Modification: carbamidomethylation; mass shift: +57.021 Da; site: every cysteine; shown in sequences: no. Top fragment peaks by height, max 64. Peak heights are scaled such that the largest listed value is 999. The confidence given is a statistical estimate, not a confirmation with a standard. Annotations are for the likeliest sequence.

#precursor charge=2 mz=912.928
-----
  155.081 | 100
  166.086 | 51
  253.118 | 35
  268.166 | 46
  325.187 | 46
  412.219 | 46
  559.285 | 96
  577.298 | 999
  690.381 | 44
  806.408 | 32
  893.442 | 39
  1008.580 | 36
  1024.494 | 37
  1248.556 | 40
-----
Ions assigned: no ion series assigned
Call: unidentified

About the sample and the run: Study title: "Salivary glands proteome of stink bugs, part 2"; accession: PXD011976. Species sampled: Nezara viridula. Sample conditions: material: salivary glands; sex and stage: mature female; extract: soluble protein extract, trypsin digest. The protease here was trypsin. Acquisition instrument: Q Exactive Plus.